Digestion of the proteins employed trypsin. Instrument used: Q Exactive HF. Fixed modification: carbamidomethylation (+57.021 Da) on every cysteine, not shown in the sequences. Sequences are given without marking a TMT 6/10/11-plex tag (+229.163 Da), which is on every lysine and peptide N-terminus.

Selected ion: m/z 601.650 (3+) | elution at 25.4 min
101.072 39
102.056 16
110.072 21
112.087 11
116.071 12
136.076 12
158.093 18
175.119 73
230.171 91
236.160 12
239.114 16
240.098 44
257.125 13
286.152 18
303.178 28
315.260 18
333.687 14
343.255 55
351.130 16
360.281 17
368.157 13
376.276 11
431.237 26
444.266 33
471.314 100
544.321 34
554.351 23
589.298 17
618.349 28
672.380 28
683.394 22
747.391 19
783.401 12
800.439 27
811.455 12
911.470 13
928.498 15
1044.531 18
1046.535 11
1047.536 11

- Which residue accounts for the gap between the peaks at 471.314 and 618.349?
  Delta = 147.035; match: methionine (M) with oxidation (residue mass 147.035).

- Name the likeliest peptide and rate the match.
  {"LQM(ox)EQQQQLQQR": 0.90}

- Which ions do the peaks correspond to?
  101.072	Q immonium
102.056	E immonium
112.087	R-NH3 immonium
158.093	y1-NH3
175.119	y1
230.171	cleaved tag
257.125	internal QQ
286.152	y2-NH3
303.178	y2
315.260	a1
343.255	b1
431.237	y3
471.314	b2
544.321	y4
554.351	b3-CH4SO
618.349	b3
672.380	y5
683.394	b4-CH4SO
747.391	b4
800.439	y6
811.455	b5-CH4SO
911.470	y7-NH3
928.498	y7

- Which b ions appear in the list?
  b1, b2, b3 and b4.

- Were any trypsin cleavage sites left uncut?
  No missed cleavages.

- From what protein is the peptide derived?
  Mitochondrial import receptor subunit TOM22 homolog (Tomm22, Q9CPQ3), residues 106 to 117.

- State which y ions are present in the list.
  y1, y2, y3, y4, y5, y6 and y7.